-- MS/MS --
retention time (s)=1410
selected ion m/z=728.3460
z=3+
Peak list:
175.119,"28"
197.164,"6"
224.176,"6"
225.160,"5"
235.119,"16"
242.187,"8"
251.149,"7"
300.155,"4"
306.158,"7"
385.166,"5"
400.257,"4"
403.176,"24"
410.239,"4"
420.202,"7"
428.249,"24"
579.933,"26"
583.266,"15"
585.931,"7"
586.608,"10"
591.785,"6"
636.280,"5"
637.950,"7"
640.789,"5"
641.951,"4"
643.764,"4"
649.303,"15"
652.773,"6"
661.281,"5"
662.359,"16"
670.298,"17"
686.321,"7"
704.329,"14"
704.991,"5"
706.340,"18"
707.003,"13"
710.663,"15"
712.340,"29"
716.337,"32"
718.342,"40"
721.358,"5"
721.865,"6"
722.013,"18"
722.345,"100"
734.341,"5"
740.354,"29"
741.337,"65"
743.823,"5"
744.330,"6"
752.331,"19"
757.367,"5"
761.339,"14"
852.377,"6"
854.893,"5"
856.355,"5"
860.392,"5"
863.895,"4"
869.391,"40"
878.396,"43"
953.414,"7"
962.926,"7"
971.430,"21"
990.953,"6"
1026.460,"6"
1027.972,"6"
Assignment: KLGEPHSIDRLGDASYNMR, carrying an aluminium ion in place of three protons (+23.958 Da) at an undetermined site
Estimated probability: 90%
Protein's organism: Caulobacter vibrioides
Precursor neutral mass: 2182.016 Da
Interpreted peaks: 722.345 prec-H2O^3, 741.337 y6, 878.396 y15^2, 869.391 y15-H2O^2, 175.119 y1, 428.249 b4, 403.176 y3-NH3, 971.430 y17^2, 752.331 y13-H2O^2, 670.298 y5, 235.119 internal PH, 662.359 b6, 583.266 y4, 761.339 y13^2, 242.187 b2, 420.202 y3, 306.158 y2, 962.926 y17-NH3^2, 224.176 b2-H2O, 1026.460 y9, 591.785 y10^2, 721.865 b13^2, 652.773 y11-NH3^2, 1027.972 y18^2, 661.281 y11^2, 856.355 y7, 757.367 b14^2, 225.160 b2-NH3, 410.239 b4-H2O, 400.257 a4, 300.155 internal LGE

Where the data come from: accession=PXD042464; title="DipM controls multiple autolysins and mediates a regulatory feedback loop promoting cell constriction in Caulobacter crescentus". Organism: Caulobacter vibrioides. Cleavage enzyme: trypsin. Fragment spectra were generated by HCD and measured on Q Exactive Plus.